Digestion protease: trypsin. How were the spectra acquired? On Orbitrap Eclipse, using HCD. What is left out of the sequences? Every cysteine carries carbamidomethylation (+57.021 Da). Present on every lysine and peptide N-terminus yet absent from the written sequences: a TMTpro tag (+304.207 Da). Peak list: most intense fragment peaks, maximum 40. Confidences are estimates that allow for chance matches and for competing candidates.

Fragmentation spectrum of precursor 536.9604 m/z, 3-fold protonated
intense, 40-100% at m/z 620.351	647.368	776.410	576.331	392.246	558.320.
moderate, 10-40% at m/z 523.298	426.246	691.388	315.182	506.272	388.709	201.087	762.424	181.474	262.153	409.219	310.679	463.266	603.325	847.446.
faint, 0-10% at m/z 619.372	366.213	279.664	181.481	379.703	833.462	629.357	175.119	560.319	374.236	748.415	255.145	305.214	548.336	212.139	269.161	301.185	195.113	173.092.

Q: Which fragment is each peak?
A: 173.092 int. AE-CO, 175.119 y(1), 195.113 int. PP, 201.087 int. AE, 255.145 y(2)-NH3, 262.153 y(5)²⁺, 305.214 intact tag, 310.679 y(6)²⁺, 392.246 b(1), 409.219 y(4)-NH3, 426.246 y(4), 506.272 y(5)-NH3, 523.298 y(5), 548.336 a(3), 558.320 b(3)-H2O, 576.331 b(3), 603.325 y(6)-NH3, 619.372 a(4), 620.351 y(6), 629.357 b(4)-H2O, 647.368 b(4), 691.388 y(7), 748.415 a(5), 762.424 y(8), 776.410 b(5), 833.462 y(9), 847.446 b(6)

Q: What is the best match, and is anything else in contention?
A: SPSAEAAAPPPGPR
ID confidence: 99%
Not ruled out: none close